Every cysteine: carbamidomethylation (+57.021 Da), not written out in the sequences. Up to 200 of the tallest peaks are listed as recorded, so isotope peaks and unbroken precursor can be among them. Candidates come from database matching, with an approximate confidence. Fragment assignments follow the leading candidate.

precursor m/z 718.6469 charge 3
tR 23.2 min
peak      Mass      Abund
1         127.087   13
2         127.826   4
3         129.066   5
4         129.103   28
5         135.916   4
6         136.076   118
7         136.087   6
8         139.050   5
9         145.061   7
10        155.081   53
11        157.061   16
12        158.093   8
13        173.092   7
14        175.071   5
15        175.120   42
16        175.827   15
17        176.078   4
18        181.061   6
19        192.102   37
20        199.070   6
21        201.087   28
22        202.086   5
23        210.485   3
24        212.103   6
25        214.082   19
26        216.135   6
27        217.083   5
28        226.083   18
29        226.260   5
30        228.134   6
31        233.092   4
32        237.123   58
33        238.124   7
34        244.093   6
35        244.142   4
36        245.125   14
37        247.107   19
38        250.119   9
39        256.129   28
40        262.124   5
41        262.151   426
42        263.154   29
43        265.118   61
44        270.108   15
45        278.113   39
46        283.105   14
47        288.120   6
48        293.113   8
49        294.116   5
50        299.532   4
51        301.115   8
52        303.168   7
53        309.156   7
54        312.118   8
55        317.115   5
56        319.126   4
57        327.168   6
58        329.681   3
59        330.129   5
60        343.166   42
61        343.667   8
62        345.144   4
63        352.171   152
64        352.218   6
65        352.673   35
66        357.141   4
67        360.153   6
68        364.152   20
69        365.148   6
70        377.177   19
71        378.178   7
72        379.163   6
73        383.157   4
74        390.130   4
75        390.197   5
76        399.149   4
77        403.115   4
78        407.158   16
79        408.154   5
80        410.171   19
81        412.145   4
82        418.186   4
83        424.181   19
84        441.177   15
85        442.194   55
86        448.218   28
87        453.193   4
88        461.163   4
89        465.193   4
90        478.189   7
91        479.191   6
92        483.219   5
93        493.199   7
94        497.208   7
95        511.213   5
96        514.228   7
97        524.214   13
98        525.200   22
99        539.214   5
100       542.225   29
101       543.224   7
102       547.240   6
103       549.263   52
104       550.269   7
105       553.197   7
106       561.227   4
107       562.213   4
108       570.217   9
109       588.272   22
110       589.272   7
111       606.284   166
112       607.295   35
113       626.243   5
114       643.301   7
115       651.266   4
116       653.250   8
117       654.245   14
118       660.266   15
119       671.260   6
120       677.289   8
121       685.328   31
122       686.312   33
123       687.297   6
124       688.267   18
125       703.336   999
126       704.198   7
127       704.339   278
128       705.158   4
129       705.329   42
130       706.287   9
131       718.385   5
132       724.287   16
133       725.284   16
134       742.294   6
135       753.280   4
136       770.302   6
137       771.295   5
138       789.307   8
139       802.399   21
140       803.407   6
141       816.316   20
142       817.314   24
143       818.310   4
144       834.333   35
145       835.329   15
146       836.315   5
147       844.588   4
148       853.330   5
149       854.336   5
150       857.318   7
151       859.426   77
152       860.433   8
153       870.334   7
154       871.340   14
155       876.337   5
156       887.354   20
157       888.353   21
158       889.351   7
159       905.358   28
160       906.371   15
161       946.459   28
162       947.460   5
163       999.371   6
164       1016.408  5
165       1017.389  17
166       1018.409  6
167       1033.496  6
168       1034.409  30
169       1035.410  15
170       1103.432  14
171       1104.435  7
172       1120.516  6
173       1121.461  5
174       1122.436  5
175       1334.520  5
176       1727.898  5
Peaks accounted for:
y1 +R 175.120
y2 +S 262.151
y3 +D 377.177
y4 +A 448.218
y5 +T 549.263
y6 +G 606.284
y7 +P 703.336
y7^2+ 352.171
y8 +V 802.399
y9 +G 859.426
y10 +S 946.459
y11 +S 1033.496
y12 +S 1120.516
b2 +YT 265.118
b4 +YN 542.225
b6 +YE 834.333
b8 +AE 1034.409
y1-17 158.093
y2-18 244.142
y2-17 245.125
y3-17 360.153
y6-18 588.272
y7-18 685.328
y7-17 686.312
y7-18^2+ 343.166
b2-18 247.107
b3-18 410.171
b4-18 524.214
b4-17 525.200
b5-17 688.267
b6-18 816.316
b7-18 887.354
b8-18 1016.408
b8-17 1017.389
b9-18 1103.432
b12-18 1334.520
a2 237.123
a4 514.228
internal-PG-28 127.087
internal-SG 145.061
internal-PG 155.081
internal-SS-18 157.061
internal-TA 173.092
internal-SS 175.071
internal-ES-18 199.070
internal-EA 201.087
internal-ES 217.083
internal-YN-28 250.119
internal-PGT 256.129
internal-AES-18 270.108
internal-YN 278.113
internal-AES 288.120
internal-YE 293.113
internal-EAE-18 312.118
internal-SSSG 319.126
internal-PGTA 327.168
internal-EAE 330.129
internal-YEA 364.152
internal-TYN 379.163
internal-NYE 407.158
internal-YNY 441.177
internal-PGTAD 442.194
internal-YNYE 570.217
immonium Y 136.076
a2 13C 238.124
y2 13C 263.154
y7-18^2+ 13C 343.667
y7^2+ 13C 352.673
y3 13C 378.178
b4 13C 543.224
y5 13C 550.269
y6-18 13C 589.272
y7 13C 704.339
y8 13C 803.407
y9 13C 860.433
b7-18 13C 888.353
b7-18 13C2 889.351
y10 13C 947.460
b8 13C 1035.410
b9-18 13C 1104.435
ID: YTYNYEAESSSGVPGTADSR (0.99)
PTMs: none
Calculated monoisotopic mass: 2152.9185 Da
From protein: Apolipoprotein B-100 (APOB, P04114)
Organism: Homo sapiens

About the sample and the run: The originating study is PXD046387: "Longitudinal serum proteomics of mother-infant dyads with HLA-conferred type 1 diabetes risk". Biological source: Homo sapiens. Digestion was done with trypsin. Run on Q Exactive HF, fragmented with HCD.